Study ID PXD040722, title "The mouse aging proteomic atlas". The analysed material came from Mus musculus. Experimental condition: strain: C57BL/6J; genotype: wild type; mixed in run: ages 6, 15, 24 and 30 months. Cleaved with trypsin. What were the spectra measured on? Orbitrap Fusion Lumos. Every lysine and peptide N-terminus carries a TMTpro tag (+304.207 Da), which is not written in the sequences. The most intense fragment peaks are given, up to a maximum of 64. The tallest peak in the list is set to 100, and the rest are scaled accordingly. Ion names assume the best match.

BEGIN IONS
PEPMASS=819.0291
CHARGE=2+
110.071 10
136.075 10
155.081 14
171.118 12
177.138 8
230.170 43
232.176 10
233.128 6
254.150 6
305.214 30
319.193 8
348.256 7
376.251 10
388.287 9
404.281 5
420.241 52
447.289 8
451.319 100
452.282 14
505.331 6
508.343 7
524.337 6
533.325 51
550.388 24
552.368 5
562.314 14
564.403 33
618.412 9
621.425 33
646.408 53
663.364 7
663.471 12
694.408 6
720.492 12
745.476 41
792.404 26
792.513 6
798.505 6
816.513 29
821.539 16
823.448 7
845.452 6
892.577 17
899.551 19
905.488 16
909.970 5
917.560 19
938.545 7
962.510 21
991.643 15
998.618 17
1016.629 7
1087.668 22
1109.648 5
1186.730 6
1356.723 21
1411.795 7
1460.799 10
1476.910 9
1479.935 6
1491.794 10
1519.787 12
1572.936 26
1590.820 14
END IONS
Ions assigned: intact tag = 305.214, b1 = 420.241, y1 = 451.319, a2 = 505.331, b2 = 533.325, y2 = 550.388, a3 = 618.412, y3 = 621.425, b3 = 646.408, y4 = 720.492, b4 = 745.476, b5-18 = 798.505, b5 = 816.513, y5 = 821.539, y6 = 892.577, b6-18 = 899.551, b6 = 917.560, y7 = 991.643, b7-18 = 998.618, b7 = 1016.629, b8 = 1087.668, b9 = 1186.730
Shortlist:
1. DLIVATVAVK, probability 0.99
Modified residues: only the fixed ones | Molecular formula: C63[13C]14H135N13[15N]4O20 | Precursor mass error: +1.0 ppm | Source protein: Bifunctional purine biosynthesis protein ATIC (Atic, Q9CWJ9) | Position in protein: 417-426 | Organism: Mus musculus | Observed mass: 1636.044 Da | Order not shown by the fragments: none